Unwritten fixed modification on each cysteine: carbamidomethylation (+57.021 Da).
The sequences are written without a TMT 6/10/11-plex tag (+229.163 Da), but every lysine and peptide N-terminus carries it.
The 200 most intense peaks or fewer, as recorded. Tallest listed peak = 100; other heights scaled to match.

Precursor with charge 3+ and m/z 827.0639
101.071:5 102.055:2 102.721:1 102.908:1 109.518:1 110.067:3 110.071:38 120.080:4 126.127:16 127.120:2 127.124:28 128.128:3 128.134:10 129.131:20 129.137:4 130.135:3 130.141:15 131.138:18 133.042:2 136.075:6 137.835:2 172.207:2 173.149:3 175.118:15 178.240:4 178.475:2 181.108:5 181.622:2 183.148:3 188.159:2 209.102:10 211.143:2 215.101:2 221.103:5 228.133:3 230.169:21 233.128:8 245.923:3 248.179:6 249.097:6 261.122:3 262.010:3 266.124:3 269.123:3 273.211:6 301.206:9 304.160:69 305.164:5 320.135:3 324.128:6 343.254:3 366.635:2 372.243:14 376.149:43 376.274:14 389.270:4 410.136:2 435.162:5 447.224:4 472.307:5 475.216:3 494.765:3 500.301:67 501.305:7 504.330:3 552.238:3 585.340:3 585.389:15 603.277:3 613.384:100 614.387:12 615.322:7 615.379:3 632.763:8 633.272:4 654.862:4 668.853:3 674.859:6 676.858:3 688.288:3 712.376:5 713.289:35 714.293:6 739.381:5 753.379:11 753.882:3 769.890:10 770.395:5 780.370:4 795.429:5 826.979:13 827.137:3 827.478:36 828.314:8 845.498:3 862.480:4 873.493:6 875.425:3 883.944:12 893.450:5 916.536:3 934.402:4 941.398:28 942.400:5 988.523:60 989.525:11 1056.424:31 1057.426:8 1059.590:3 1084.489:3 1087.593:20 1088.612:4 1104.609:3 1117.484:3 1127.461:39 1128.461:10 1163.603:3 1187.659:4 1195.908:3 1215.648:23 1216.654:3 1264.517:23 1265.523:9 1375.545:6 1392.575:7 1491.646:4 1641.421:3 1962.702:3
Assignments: y1 175.118, y2 304.160, y5 713.289, y7 941.398, y8 1056.424, y9 1127.461, y10 1264.517, y10++ 632.763, y11 1392.575, y12 1491.646, b1 301.206, b2 372.243, b3 500.301, b4 613.384, b6 873.493, b7 988.523, b8 1087.593, b9 1215.648, b10++ 676.858, b11++ 712.376, b12++ 769.890, b14++ 883.944, y11-NH3 1375.545, b14-NH3++ 875.425, a1 273.211, a3 472.307, a4 585.389, a6 845.498, a9 1187.659, int(HA-CO) 181.108, int(LP-CO) 183.148, int(HA) 209.102, int(LP) 211.143, int(DV) 215.101, int(VQ) 228.133, int(PY-CO) 233.128, int(PY) 261.122, int(QH) 266.124, int(HAD) 324.128, int(PYD) 376.149, int(DYM) 410.136, int(PYDV) 475.216, int(PYDVQ) 603.277, imm. Q 101.071, imm. E 102.055, imm. H 110.071, imm. Y 136.075, tag ion 230.169, tag reporter 126.127, tag reporter 127.120, tag reporter 127.124, tag reporter 128.128, tag reporter 128.134, tag reporter 129.131, tag reporter 129.137, tag reporter 130.135, tag reporter 130.141, tag reporter 131.138, y2 M+1 305.164, b3 M+1 501.305, b4 M+1 614.387, y5 M+1 714.293, b12++ M+1 770.395, y7 M+1 942.400, b7 M+1 989.525, y8 M+1 1057.426, y9 M+1 1128.461, b9 M+1 1216.654, y10 M+1 1265.523
Assignment: AAQLPYDVQHADIDYMDER
Match confidence: 99%
Molecular formula: C105[13C]4H164N27[15N]O36S; Matched intensity: 79%; Bond coverage: 14 of 18; From protein: P-type domain-containing protein (MGAM, A0ABI7Z024); Location: 367-385; Order not shown by the fragments: P5-Y6, I13-D14, Y15-D17

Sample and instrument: The sample was prepared from Felis catus. Sample conditions: material: kidney cortex. Proteins were digested with trypsin. The peptides were measured on Orbitrap Fusion Lumos.